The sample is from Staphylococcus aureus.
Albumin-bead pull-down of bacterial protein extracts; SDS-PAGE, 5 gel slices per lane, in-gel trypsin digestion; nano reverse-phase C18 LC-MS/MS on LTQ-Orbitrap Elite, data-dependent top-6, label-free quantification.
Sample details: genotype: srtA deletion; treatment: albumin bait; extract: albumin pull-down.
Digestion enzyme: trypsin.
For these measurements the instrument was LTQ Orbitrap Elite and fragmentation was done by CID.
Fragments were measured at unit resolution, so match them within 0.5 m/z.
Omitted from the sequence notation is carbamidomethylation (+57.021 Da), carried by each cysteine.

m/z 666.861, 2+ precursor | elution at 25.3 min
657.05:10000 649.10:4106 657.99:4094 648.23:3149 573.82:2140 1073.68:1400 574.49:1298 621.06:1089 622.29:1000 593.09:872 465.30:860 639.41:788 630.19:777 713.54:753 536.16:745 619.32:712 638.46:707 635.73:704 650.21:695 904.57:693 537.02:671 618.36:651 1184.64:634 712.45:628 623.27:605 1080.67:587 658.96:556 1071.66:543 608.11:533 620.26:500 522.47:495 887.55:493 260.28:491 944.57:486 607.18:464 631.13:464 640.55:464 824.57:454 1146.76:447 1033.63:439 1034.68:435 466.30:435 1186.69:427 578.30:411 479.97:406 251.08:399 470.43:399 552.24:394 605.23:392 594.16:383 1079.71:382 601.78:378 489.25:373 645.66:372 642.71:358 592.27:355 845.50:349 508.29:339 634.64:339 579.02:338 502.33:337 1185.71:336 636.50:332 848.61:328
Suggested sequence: SVLENCKLELK [90%]
Modifications: only the fixed ones
Explained intensity: 13%
Measured neutral mass: 1331.707 Da
Order not shown by the fragments: S1-V2, N5-K7
Assigned peaks:
mz,ion
260.28,y2
502.33,y4
573.82,y9++
887.55,y7-NH3
904.57,y7
944.57,b8
1033.63,y8
1073.68,b9
1146.76,y9
1186.69,b10